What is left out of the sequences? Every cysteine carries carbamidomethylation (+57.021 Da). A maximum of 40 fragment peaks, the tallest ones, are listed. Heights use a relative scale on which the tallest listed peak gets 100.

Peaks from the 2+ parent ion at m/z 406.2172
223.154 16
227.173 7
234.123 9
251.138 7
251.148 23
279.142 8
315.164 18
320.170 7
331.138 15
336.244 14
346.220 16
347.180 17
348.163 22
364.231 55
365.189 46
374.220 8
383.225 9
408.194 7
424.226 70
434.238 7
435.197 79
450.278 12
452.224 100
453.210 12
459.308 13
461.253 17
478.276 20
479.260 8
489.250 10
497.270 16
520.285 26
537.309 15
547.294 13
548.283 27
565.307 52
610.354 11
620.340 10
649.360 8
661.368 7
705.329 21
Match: SNIHIID (95%)
Modified residues: none
Error: -4.6 ppm
Intensity explained: 63%
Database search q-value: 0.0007
Source protein: Small ribosomal subunit protein uS2 (rpsB, B8GWS3)
Protein's organism: Caulobacter vibrioides
Specificity: one end was not made by the enzyme
Interpreted peaks:
* 497.27 = y4
* 610.35 = y5
* 315.16 = b3
* 452.22 = b4
* 565.31 = b5
* 479.26 = y4-H2O
* 435.20 = b4-NH3
* 547.29 = b5-H2O
* 548.28 = b5-NH3
* 661.37 = b6-NH3
* 424.23 = a4
* 537.31 = a5
* 364.23 = IHI internal
* 365.19 = NIH internal
* 478.28 = NIHI internal

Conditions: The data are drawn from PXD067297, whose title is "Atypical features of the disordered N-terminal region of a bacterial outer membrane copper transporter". The sample is from Caulobacter vibrioides NA1000. Sample details: strain: NA1000; medium: PYE. The protein sample was treated with trypsin for digestion. MS used: timsTOF Pro.